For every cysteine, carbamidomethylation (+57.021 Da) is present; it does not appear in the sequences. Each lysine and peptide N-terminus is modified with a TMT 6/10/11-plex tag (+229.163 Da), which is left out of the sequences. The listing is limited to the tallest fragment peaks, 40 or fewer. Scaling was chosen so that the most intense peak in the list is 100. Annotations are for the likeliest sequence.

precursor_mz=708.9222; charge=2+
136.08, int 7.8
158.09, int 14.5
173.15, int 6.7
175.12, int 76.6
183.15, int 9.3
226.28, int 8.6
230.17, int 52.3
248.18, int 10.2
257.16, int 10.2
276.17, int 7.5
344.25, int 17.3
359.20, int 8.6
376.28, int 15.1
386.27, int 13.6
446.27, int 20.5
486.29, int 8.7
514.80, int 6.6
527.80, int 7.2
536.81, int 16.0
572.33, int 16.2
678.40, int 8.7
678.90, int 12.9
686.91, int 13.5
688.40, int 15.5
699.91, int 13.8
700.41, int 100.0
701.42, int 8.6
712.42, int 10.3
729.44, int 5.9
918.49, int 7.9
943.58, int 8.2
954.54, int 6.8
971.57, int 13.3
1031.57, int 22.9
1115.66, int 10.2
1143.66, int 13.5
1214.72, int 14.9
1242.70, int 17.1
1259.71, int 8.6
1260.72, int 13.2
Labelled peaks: 175.12 y1; 446.27 y4; 688.40 y6; 918.49 y8; 1031.57 y9; 386.27 b1; 729.44 b4; 971.57 b6; 486.29 b6^2; 536.81 b7^2; 1143.66 b8; 572.33 b8^2; 158.09 y1-17; 257.16 y2-17; 712.42 b4-17; 954.54 b6-17; 527.80 b7-18^2; 943.58 a6; 1115.66 a8; 699.91 parent-18^2; 700.41 parent-17^2; 230.17 whole tag
Potential peptides:
1. RLTELETAVR - very high, 99%
Precursor error: -0.0 ppm | Share of listed intensity explained: 70% | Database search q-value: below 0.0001 | Source protein: Dynactin subunit 2 (DCTN2, Q13561) | Species: Homo sapiens | Measured neutral mass: 1415.830 Da | Order not shown by the fragments: T3-E4, L5-E6

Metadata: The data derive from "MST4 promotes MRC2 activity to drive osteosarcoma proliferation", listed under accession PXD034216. The sample material stems from Homo sapiens. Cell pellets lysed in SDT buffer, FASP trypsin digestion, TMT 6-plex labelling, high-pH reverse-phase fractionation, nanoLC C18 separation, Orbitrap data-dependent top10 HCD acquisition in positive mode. Recorded for this sample: strain: SaOS-2; material: osteosarcoma cells; tmt mix: MST4 overexpression and empty vector control, three replicates each. Digestion of the proteins employed trypsin. Mass spectrometer Orbitrap Fusion, fragmentation HCD.